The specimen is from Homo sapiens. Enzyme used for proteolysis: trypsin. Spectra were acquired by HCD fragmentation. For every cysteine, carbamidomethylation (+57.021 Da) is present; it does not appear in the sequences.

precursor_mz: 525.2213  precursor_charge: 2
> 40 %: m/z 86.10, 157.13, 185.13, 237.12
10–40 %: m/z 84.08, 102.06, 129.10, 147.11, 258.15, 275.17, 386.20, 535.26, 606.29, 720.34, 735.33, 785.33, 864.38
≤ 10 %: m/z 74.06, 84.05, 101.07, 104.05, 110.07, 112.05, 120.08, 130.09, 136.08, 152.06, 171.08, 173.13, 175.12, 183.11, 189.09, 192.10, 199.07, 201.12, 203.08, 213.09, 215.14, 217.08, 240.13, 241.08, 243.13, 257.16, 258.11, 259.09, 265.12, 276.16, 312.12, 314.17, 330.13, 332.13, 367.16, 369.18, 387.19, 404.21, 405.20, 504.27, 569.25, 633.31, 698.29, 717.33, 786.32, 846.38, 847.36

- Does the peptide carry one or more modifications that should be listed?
  No modification to report.

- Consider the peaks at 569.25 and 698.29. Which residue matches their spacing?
  The distance between the peaks is 129.04, which fits the residue mass of glutamate (E), 129.04.

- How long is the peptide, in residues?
  It has 8 residues.

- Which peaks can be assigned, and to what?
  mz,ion
175.12,y1
569.25,y4
698.29,y5
785.33,y6
265.12,b2
74.06,a1
237.12,a2
84.05,imm(E-H2O)
102.06,imm(E)
120.08,imm(F)
136.08,imm(Y)

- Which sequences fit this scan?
  * TYSEFCSR [98%]
Likely interfering peptide: ALEEAMEQK (2+, m/z 524.75): y1 147.11, b2 185.13, y2 275.17, b3 314.17, y3 404.21, y4 535.26, y5 606.29, y6 735.33, y7 864.38